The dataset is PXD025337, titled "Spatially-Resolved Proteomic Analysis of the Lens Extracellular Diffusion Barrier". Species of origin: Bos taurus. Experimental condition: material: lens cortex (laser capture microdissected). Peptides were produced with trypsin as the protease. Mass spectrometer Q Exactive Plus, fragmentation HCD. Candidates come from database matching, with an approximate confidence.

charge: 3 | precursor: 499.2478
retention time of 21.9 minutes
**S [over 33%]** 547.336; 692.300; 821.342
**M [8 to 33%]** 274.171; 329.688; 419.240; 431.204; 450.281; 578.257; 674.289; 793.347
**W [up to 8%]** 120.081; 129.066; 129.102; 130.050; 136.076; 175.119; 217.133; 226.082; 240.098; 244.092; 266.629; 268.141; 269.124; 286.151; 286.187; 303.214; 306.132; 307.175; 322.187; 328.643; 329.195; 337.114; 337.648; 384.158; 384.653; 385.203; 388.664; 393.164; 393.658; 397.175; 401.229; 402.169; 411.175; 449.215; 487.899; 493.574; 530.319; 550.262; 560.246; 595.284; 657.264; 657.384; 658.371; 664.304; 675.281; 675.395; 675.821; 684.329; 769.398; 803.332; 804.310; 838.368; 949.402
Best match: ERYENEQPFRK (0.99)
Error: +0.0 ppm
Matched intensity: 73%
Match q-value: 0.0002
Protein match: Phakinin (BFSP2, Q28177)
Location: 190-200
Measured neutral mass: 1494.722 Da
Marked peaks: y2 = 303.214 | y3 = 450.281 | y4 = 547.336 | y4^2 = 274.171 | y5 = 675.395 | b2 = 286.151 | b3 = 449.215 | b4 = 578.257 | b5 = 692.300 | b6 = 821.342 | b6^2 = 411.175 | b7 = 949.402 | y1-H2O = 129.102 | y2-NH3 = 286.187 | y3-NH3^2 = 217.133 | y5-NH3 = 658.371 | y5-NH3^2 = 329.688 | b2-H2O = 268.141 | b2-NH3 = 269.124 | b3-H2O = 431.204 | b4-H2O = 560.246 | b5-H2O = 674.289 | b5-H2O^2 = 337.648 | b6-H2O = 803.332 | b6-NH3 = 804.310 | b6-H2O^2 = 402.169 | a4 = 550.262 | a5 = 664.304 | a6 = 793.347 | parent-NH3^3 = 493.574 | EN-H2O internal = 226.082 | EN internal = 244.092 | PFR internal = 401.229 | immonium F = 120.081 | immonium Y = 136.076